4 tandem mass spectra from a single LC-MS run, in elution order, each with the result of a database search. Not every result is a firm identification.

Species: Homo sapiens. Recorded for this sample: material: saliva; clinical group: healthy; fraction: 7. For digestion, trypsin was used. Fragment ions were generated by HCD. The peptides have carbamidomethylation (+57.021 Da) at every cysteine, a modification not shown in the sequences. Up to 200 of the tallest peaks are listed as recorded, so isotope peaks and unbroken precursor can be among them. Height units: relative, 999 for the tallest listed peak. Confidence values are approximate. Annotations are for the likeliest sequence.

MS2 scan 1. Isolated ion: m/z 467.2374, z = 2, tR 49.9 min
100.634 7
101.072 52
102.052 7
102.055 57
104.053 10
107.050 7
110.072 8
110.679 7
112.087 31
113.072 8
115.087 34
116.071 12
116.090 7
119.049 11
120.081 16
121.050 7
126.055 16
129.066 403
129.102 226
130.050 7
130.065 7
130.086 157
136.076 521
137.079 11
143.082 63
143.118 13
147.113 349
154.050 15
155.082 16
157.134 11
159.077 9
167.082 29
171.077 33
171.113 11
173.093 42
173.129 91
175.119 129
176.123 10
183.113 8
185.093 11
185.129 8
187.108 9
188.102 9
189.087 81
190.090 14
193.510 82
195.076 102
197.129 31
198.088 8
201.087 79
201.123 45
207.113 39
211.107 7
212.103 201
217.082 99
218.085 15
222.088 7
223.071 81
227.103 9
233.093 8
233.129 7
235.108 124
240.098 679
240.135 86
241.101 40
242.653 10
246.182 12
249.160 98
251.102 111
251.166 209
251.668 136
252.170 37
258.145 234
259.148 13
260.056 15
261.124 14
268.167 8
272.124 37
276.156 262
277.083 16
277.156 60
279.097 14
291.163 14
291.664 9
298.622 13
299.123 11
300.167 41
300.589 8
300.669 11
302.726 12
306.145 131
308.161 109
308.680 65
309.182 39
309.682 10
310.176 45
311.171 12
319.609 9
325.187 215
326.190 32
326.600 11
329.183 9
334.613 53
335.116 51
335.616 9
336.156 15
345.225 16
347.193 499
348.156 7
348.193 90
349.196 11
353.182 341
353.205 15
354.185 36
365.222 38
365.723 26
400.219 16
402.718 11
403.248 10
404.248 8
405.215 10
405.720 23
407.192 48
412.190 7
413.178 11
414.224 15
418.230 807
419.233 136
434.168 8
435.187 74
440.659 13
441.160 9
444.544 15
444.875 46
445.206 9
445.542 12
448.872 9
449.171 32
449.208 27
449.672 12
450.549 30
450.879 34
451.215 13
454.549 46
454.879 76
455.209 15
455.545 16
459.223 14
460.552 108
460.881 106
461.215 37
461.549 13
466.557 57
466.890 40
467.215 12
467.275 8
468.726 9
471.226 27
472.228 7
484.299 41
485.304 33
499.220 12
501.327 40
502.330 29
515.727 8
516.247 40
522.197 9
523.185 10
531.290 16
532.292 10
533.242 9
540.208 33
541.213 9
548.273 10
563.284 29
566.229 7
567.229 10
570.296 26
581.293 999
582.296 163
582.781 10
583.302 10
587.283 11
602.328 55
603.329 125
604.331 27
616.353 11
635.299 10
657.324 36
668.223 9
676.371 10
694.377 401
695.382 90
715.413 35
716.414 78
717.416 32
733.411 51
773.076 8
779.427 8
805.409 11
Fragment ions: 147.113 = y1 +K, 276.156 = y2 +E, 347.193 = y3 +A, 418.230 = y4 +A, 581.293 = y5 +Y, 694.377 = y6 +I, 240.098 = b2 +[Gln->pyro-Glu]-QQ, 353.182 = b3 +I, 516.247 = b4 +Y, 587.283 = b5 +A, 129.102 = y1-18, 130.086 = y1-17, 258.145 = y2-18, 329.183 = y3-18, 400.219 = y4-18, 563.284 = y5-18, 676.371 = y6-18, 805.409 = y7-17, 402.718 = y7-18^2, 222.088 = b2-18, 223.071 = b2-17, 336.156 = b3-17, 499.220 = b4-17, 212.103 = a2, 325.187 = a3, 115.087 = AA-28 internal, 143.082 = AA internal, 173.093 = AE-28 internal, 201.087 = AE internal, 207.113 = YA-28 internal, 235.108 = YA internal, 249.160 = IY-28 internal, 272.124 = AAE internal, 277.156 = IY internal, 306.145 = YAA internal, 348.193 = IYA internal, 405.215 = QIY internal, 419.233 = IYAA internal, 435.187 = YAAE internal, 101.072 = immonium Q, 102.055 = immonium E, 136.076 = immonium Y, 116.090 = AA-28 internal iso1, 137.079 = immonium Y iso1, 241.101 = b2 iso1, 259.148 = y2-18 iso1, 326.190 = a3 iso1, 349.196 = IYA internal iso1, 354.185 = b3 iso1, 582.296 = y5 iso1, 583.302 = y5 iso2, 695.382 = y6 iso1
What it could be:
1. [Gln->pyro-Glu]-QQIYAAEK [99%]
Backbone bonds with an ion: 6 of 7 | Organism: Homo sapiens | Neutral mass: 932.460 Da

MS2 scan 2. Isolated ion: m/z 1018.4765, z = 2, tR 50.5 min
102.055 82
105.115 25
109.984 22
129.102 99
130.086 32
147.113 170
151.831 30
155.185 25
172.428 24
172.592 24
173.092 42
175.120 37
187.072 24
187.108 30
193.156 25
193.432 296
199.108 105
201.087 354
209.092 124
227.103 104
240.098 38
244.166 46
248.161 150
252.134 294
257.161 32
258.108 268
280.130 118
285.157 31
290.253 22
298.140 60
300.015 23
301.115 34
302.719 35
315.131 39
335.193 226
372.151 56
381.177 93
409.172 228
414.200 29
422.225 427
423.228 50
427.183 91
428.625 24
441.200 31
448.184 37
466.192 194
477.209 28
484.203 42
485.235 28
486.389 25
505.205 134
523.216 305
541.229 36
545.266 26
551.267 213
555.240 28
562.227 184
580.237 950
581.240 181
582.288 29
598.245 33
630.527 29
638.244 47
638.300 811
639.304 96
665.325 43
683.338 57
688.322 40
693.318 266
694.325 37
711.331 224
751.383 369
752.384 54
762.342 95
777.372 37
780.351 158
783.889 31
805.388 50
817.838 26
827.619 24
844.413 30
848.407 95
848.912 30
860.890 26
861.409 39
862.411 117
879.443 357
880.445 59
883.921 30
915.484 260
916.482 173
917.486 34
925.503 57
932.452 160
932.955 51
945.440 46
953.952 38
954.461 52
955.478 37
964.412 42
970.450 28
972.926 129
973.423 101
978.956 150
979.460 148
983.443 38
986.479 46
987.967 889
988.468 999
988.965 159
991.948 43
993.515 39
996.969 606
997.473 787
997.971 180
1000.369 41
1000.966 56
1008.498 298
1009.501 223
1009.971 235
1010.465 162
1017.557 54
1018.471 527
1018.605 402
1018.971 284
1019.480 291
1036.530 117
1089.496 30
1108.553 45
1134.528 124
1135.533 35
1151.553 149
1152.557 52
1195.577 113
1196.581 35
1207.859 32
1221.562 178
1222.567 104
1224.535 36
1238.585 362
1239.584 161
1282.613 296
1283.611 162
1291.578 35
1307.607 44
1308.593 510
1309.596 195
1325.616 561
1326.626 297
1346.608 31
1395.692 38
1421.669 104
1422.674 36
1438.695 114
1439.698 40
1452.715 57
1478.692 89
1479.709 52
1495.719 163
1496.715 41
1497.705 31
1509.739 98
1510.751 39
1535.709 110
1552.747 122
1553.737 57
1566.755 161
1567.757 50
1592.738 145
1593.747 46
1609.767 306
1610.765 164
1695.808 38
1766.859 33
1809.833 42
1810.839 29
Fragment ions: 147.113 = y1 +K, 248.161 = y2 +T, 335.193 = y3 +S, 422.225 = y4 +S, 551.267 = y5 +E, 638.300 = y6 +S, 751.383 = y7 +L, 879.443 = y8 +Q, 1036.530 = y9 +R[Deamidated], 1151.553 = y10 +D, 1238.585 = y11 +S, 1325.616 = y12 +S, 1438.695 = y13 +L, 1495.719 = y14 +G, 1552.747 = y15 +G, 1609.767 = y16 +G, 805.388 = y16^2, 1809.833 = y18 +AE, 953.952 = y19^2 +P, 227.103 = b2 +EP, 298.140 = b3 +A, 427.183 = b4 +E, 484.203 = b5 +G, 541.229 = b6 +G, 598.245 = b7 +G, 711.331 = b8 +L, 129.102 = y1-18, 130.086 = y1-17, 862.411 = y8-17, 1134.528 = y10-17, 1221.562 = y11-17, 1307.607 = y12-18, 1308.593 = y12-17, 1421.669 = y13-17, 1478.692 = y14-17, 1535.709 = y15-17, 1592.738 = y16-17, 209.092 = b2-18, 280.130 = b3-18, 409.172 = b4-18, 466.192 = b5-18, 523.216 = b6-18, 580.237 = b7-18, 693.318 = b8-18, 780.351 = b9-18, 102.055 = a1, 199.108 = a2, 683.338 = a8, 1009.971 = p-17^2, 1018.471 = p^2, 173.092 = AE-28 internal, 187.072 = EG internal, 201.087 = AE internal, 240.098 = AEG-18 internal, 258.108 = AEG internal, 285.157 = GGGL internal, 301.115 = EGGG internal, 315.131 = AEGG internal, 423.228 = y4 iso1, 581.240 = b7-18 iso1, 639.304 = y6 iso1, 694.325 = b8-18 iso1, 752.384 = y7 iso1, 880.445 = y8 iso1, 954.461 = y19^2 iso1, 1010.465 = p-17^2 iso1, 1018.971 = p^2 iso1, 1019.480 = p^2 iso2, 1135.533 = y10-17 iso1, 1152.557 = y10 iso1, 1222.567 = y11-17 iso1, 1239.584 = y11 iso1, 1309.596 = y12-17 iso1, 1326.626 = y12 iso1, 1422.674 = y13-17 iso1, 1439.698 = y13 iso1, 1496.715 = y14 iso1, 1497.705 = y14 iso2, 1593.747 = y16-17 iso1, 1610.765 = y16 iso1, 1810.839 = y18 iso1
What it could be:
1. EPAEGGGLSSDR[Deamidated]QLSESSTK [90%]
2. EPAEGGGLSSDRQ[Deamidated]LSESSTK [10%]
Backbone bonds with an ion: 19 of 19 | Organism: Homo sapiens | Neutral mass: 2034.938 Da

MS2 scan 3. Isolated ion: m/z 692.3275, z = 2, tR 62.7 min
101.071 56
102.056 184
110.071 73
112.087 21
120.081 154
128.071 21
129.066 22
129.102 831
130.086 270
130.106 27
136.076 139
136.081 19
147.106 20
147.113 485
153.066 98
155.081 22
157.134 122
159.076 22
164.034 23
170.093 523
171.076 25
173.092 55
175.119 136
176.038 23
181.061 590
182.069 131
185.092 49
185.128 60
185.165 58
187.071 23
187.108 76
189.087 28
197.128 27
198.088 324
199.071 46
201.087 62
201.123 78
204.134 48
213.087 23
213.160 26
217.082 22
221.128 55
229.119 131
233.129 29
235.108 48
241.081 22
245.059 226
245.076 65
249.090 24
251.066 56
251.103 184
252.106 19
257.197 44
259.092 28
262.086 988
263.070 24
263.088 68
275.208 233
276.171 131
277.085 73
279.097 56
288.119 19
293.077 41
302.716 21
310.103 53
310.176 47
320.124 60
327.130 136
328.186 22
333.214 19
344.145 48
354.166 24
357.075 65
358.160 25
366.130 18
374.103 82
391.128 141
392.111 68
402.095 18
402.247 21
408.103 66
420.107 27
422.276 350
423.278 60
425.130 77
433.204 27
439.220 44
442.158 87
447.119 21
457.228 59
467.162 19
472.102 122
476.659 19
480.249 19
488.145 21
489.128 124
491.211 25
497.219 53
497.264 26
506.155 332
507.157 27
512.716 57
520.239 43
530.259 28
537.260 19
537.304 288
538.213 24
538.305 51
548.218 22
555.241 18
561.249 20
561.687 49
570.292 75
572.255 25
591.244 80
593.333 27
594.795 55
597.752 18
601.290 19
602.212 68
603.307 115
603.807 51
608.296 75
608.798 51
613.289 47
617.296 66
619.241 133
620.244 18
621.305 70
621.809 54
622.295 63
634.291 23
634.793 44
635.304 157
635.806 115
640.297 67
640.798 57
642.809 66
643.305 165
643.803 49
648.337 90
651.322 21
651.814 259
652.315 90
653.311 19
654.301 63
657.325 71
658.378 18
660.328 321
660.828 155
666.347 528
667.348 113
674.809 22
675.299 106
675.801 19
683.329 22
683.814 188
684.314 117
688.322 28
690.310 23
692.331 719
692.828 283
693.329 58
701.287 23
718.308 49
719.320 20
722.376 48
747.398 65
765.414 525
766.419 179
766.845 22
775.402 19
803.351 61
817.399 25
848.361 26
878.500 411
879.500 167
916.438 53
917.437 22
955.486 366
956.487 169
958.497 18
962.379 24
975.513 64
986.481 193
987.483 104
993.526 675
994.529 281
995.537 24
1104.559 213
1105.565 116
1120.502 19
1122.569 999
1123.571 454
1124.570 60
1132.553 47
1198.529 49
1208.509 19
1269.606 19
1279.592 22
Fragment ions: 147.113 = y1 +K, 275.208 = y2 +K, 422.276 = y3 +F, 537.304 = y4 +D, 666.347 = y5 +E, 765.414 = y6 +V, 878.500 = y7 +L, 993.526 = y8 +D, 497.264 = y8^2, 1122.569 = y9 +E, 1269.606 = y10 +M[Oxidation], 635.304 = y10^2, 262.086 = b2 +NM[Oxidation], 391.128 = b3 +E, 506.155 = b4 +D, 619.241 = b5 +L, 718.308 = b6 +V, 962.379 = b8 +ED, 129.102 = y1-18, 130.086 = y1-17, 257.197 = y2-18, 648.337 = y5-18, 747.398 = y6-18, 975.513 = y8-18, 1104.559 = y9-18, 603.307 = y10-64^2, 198.088 = b2-64, 245.059 = b2-17, 327.130 = b3-64, 374.103 = b3-17, 442.158 = b4-64, 488.145 = b4-18, 489.128 = b4-17, 555.241 = b5-64, 602.212 = b5-17, 701.287 = b6-17, 591.244 = a5, 690.310 = a6, 660.328 = p-64^2, 683.814 = p-17^2, 692.331 = p^2, 185.165 = LV-28 internal, 201.123 = DL-28 internal, 213.160 = LV internal, 217.082 = ED-28 internal, 229.119 = DL internal, 245.076 = ED internal, 249.090 = M[Oxidation]E-28 internal, 276.171 = FK internal, 277.085 = M[Oxidation]E internal, 328.186 = DLV internal, 344.145 = VED internal, 358.160 = EDL internal, 392.111 = M[Oxidation]ED internal, 457.228 = EDLV internal, 491.211 = VEDF internal, 520.239 = EDFK internal, 102.056 = immonium E, 120.081 = immonium F, 130.106 = y1-18 iso1, 263.088 = b2 iso1, 423.278 = y3 iso1, 507.157 = b4 iso1, 538.305 = y4 iso1, 603.807 = y10-64^2 iso1, 620.244 = b5 iso1, 635.806 = y10^2 iso1, 660.828 = p-64^2 iso1, 667.348 = y5 iso1, 684.314 = p-17^2 iso1, 692.828 = p^2 iso1, 693.329 = p^2 iso2, 766.419 = y6 iso1, 879.500 = y7 iso1, 994.529 = y8 iso1, 995.537 = y8 iso2, 1105.565 = y9-18 iso1, 1123.571 = y9 iso1, 1124.570 = y9 iso2
What it could be:
1. NM[Oxidation]EDLVEDFKK [99%]
Backbone bonds with an ion: 10 of 10 | Organism: Homo sapiens | Neutral mass: 1382.640 Da

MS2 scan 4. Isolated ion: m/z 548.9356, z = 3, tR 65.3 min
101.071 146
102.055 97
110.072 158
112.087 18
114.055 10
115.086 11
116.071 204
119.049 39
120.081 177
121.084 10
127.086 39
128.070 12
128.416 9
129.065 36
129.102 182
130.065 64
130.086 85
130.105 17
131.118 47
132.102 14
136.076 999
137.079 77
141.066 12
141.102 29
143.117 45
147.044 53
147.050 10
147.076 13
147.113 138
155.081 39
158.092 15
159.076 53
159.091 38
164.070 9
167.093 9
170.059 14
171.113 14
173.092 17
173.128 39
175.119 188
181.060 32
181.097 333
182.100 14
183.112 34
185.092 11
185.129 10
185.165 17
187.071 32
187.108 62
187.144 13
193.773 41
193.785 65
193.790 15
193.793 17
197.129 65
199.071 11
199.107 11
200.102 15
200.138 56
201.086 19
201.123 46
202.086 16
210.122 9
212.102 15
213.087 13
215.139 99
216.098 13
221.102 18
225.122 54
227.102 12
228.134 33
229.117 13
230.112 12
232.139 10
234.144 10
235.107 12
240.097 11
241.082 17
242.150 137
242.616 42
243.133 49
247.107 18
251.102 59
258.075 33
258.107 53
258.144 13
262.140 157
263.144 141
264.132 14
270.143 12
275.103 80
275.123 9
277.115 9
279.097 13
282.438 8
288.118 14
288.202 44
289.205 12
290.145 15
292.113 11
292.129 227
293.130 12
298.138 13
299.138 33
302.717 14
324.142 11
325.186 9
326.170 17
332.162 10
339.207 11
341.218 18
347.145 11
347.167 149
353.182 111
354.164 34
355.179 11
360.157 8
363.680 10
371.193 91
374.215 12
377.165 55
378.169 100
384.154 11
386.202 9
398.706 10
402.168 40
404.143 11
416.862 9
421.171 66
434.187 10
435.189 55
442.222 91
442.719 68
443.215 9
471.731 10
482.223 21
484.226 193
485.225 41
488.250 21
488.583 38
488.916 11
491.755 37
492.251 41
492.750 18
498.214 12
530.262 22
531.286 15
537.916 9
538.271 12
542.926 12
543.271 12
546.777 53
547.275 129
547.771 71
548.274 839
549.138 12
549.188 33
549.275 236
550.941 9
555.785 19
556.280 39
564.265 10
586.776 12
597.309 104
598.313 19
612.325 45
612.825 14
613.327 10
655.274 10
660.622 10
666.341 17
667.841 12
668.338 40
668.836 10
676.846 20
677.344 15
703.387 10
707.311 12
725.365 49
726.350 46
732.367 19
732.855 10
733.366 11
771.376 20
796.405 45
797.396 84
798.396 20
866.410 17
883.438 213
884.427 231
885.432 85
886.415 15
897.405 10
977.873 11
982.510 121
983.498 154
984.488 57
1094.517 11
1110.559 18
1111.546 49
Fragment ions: 175.119 = y1 +R, 290.145 = y2 +D, 347.167 = y3 +G, 484.226 = y4 +H, 242.616 = y4^2, 597.309 = y5 +L, 725.365 = y6 +Q, 796.405 = y7 +A, 398.706 = y7^2, 883.438 = y8 +S, 442.222 = y8^2, 982.510 = y9 +V, 491.755 = y9^2, 1110.559 = y10 +Q, 555.785 = y10^2, 612.325 = y11^2 +L, 676.846 = y12^2 +E, 292.129 = b2 +YQ, 421.171 = b3 +E, 158.092 = y1-17, 866.410 = y8-17, 546.777 = y10-18^2, 547.275 = y10-17^2, 667.841 = y12-18^2, 668.338 = y12-17^2, 732.367 = y13-17^2, 275.103 = b2-17, 404.143 = b3-17, 726.350 = b13-18^2, 264.132 = a2, 542.926 = p-17^3, 141.066 = SA-18 internal, 159.076 = SA internal, 187.108 = VS internal, 200.102 = AQ internal, 200.138 = QV-28 internal, 215.139 = EL-28 internal, 225.122 = EL-18 internal, 228.134 = QV internal, 230.112 = QE-28 internal, 240.097 = QE-18 internal, 242.150 = LQ internal, 243.133 = EL internal, 258.107 = QE internal, 258.144 = VSA internal, 341.218 = LQV internal, 353.182 = QEL-18 internal, 371.193 = QEL internal, 386.202 = QVSA internal, 101.071 = immonium Q, 102.055 = immonium E, 110.072 = immonium H, 112.087 = immonium R-17, 136.076 = immonium Y, 137.079 = immonium Y iso1, 293.130 = b2 iso1, 485.225 = y4 iso1, 598.313 = y5 iso1, 612.825 = y11^2 iso1, 613.327 = y11^2 iso2, 668.836 = y12-17^2 iso1, 677.344 = y12^2 iso1
What it could be:
1. YQELQVSAQLHGDR at M+1 [65%]
2. YQELQ[Deamidated]VSAQLHGDR [20%]
Organism: Homo sapiens | Neutral mass: 1643.785 Da (M+1 peak)